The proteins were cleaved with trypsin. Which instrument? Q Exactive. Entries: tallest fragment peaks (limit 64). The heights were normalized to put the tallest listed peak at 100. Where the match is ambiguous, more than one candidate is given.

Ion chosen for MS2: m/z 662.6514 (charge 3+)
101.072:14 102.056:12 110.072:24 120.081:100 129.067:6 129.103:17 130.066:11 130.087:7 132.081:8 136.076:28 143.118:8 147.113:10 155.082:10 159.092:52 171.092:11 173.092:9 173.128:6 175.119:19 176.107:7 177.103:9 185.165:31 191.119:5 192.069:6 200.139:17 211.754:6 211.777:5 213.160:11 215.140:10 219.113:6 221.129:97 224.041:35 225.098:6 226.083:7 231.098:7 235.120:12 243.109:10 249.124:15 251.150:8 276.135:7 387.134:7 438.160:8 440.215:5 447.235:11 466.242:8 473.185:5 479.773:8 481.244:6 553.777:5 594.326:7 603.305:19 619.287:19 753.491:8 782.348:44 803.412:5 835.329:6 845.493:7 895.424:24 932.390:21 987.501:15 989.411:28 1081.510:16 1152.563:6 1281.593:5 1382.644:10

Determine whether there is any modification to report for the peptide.
No, there is none to report.

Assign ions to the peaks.
101.072 imm Q, 102.056 imm E, 110.072 imm H, 120.081 imm F, 129.103 y_1-H2O, 130.087 y_1-NH3, 136.076 imm Y, 147.113 y_1, 159.092 imm W, 215.140 int IT, 221.129 a_2, 231.098 int TE, 243.109 int QN, 249.124 b_2, 276.135 int FQ, 447.235 y_3, 619.287 y_5, 782.348 y_6, 895.424 y_7, 1081.510 y_8, 1152.563 y_9, 1281.593 y_10, 1382.644 y_11

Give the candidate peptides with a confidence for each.
TFQNITEAWLYGDHYK [99%]

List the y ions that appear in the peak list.
y1, y3, y5, y6, y7, y8, y9, y10 and y11.

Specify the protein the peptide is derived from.
Uronate isomerase (uxaC, O34808), residues 46 to 61.